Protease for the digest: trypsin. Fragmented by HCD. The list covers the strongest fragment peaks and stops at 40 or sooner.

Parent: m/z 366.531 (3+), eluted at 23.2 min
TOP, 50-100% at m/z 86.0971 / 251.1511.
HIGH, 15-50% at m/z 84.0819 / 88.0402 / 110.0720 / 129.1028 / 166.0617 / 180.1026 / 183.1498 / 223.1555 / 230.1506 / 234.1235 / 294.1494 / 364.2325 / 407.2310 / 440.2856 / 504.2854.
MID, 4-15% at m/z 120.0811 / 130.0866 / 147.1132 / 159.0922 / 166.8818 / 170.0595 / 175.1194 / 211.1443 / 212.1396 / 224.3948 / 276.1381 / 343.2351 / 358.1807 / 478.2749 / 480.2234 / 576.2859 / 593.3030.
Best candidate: LHINDPIM(+15.99)K isolated at M+1
Probability correct: 60%
Also possible: LHIDDPIM(+15.99)K, probability 25%
Neutral mass: 1096.571 Da (M+1 peak)
Assignments (first sequence): {"b2": 251.1511, "imm. L/I": 86.0971, "y2": 294.1494, "y1-H2O": 129.1028, "b3": 364.2325, "imm. H": 110.0720, "imm. K-NH3": 84.0819, "y2-CH4SO": 230.1506, "y3": 407.2310, "internal PI-CO": 183.1498, "a2": 223.1555, "y4-CH4SO": 440.2856, "imm. D": 88.0402, "y4": 504.2854, "y3-CH4SO": 343.2351, "y1-NH3": 130.0866, "y1": 147.1132, "y6-H2O++": 358.1807, "internal PI": 211.1443, "b5": 593.3030, "y2-H2O": 276.1381, "b4": 478.2749, "b5-NH3": 576.2859, "internal HIND": 480.2234}